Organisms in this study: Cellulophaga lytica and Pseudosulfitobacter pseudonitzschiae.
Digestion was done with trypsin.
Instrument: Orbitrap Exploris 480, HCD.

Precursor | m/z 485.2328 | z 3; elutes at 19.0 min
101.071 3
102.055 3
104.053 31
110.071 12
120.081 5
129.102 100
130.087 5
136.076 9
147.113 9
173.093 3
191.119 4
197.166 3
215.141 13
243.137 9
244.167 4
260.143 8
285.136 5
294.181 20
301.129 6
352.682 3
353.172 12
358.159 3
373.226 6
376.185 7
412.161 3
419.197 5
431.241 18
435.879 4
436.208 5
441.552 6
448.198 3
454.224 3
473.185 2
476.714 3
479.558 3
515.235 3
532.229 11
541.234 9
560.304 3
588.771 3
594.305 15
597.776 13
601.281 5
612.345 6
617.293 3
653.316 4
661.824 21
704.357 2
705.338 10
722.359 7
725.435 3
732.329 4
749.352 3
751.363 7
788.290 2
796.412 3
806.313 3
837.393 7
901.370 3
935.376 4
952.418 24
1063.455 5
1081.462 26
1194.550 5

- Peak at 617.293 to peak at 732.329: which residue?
  The match is aspartate (D): gap 115.036, residue mass 115.027.

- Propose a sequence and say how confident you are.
  MKIDEDQYHFK
Match confidence: 0.95
Alternative assignments: MKIEDDQYHFK (prob. 0.05)
The order of two neighbouring residues is in doubt.

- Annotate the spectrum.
  101.071 = imm(Q), 102.055 = imm(E), 104.053 = imm(M), 110.071 = imm(H), 120.081 = imm(F), 129.102 = y1-18, 130.087 = y1-17, 136.076 = imm(Y), 147.113 = y1, 260.143 = b2, 285.136 = internal HF, 294.181 = y2, 301.129 = internal YH, 353.172 = y5-17^2, 358.159 = internal IDE, 373.226 = b3, 419.197 = y6^2, 431.241 = y3, 441.552 = y10^3, 448.198 = internal YHF, 473.185 = internal IDED, 479.558 = p-17^3, 532.229 = y8-18^2, 541.234 = y8^2, 588.771 = y9-18^2, 594.305 = y4, 597.776 = y9^2, 617.293 = b5, 653.316 = y10-17^2, 661.824 = y10^2, 705.338 = y5-17, 722.359 = y5, 732.329 = b6, 837.393 = y6, 1063.455 = y8-18, 1081.462 = y8, 1194.550 = y9